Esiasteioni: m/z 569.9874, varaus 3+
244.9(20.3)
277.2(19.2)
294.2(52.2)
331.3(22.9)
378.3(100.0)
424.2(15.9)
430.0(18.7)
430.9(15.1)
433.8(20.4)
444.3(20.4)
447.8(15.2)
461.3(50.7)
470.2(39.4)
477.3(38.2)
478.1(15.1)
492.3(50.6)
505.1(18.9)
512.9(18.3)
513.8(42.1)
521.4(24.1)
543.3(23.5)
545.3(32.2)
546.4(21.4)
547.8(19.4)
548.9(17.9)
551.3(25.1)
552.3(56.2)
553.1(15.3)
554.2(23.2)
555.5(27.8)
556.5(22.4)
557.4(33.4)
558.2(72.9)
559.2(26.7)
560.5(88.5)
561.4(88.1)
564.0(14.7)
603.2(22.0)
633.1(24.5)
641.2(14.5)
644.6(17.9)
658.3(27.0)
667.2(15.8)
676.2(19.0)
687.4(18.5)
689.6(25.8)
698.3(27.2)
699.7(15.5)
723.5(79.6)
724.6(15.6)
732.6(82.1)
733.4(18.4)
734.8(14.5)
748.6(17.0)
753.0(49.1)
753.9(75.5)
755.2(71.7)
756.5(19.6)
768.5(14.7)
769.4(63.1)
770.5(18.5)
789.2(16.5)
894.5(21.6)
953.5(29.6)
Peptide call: MLIKPDAPSPDVLGVR, almost certain
Molecular formula: C76H130N20O22S
Theoretical neutral mass: 1706.9389 Da
Precursor error: +0.8 ppm
Matched intensity: 30%
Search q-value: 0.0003
Organism: Ceratopteris richardii
Measured neutral mass: 1706.940 Da
Peak assignments:
244.9(20.3) "unknown"
277.2(19.2) "unknown"
294.2(52.2) "unknown"
331.3(22.9) "y3"
378.3(100.0) "y7^2+"
424.2(15.9) "unknown"
430.0(18.7) "unknown"
430.9(15.1) "unknown"
433.8(20.4) "b8^2+"
444.3(20.4) "y4"
447.8(15.2) "unknown"
461.3(50.7) "unknown"
470.2(39.4) "y9^2+"
477.3(38.2) "b9^2+"
478.1(15.1) "unknown"
492.3(50.6) "unknown"
505.1(18.9) "unknown"
512.9(18.3) "unknown"
513.8(42.1) "unknown"
521.4(24.1) "unknown"
543.3(23.5) "y5"
545.3(32.2) "unknown"
546.4(21.4) "unknown"
547.8(19.4) "unknown"
548.9(17.9) "unknown"
551.3(25.1) "unknown"
552.3(56.2) "unknown"
553.1(15.3) "unknown"
554.2(23.2) "unknown"
555.5(27.8) "unknown"
556.5(22.4) "unknown"
557.4(33.4) "unknown"
558.2(72.9) "unknown"
559.2(26.7) "unknown"
560.5(88.5) "unknown"
561.4(88.1) "unknown"
564.0(14.7) "unknown"
603.2(22.0) "unknown"
633.1(24.5) "unknown"
641.2(14.5) "unknown"
644.6(17.9) "unknown"
658.3(27.0) "y6"
667.2(15.8) "unknown"
676.2(19.0) "unknown"
687.4(18.5) "unknown"
689.6(25.8) "b13^2+"
698.3(27.2) "b6"
699.7(15.5) "unknown"
723.5(79.6) "unknown"
724.6(15.6) "unknown"
732.6(82.1) "y14^2+"
733.4(18.4) "unknown"
734.8(14.5) "unknown"
748.6(17.0) "unknown"
753.0(49.1) "unknown"
753.9(75.5) "unknown"
755.2(71.7) "y7"
756.5(19.6) "unknown"
768.5(14.7) "unknown"
769.4(63.1) "b7"
770.5(18.5) "b7 isotope"
789.2(16.5) "y15^2+"
894.5(21.6) "unknown"
953.5(29.6) "b9"

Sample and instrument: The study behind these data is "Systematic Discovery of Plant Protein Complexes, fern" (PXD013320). Sample source (organism): Ceratopteris richardii. Conditions of this sample: run type: fraction series; material: frond extract; extract: native extract, size exclusion chromatography. Enzyme: trypsin. Recorded on Orbitrap Fusion. Fragment tolerance: 0.5 m/z.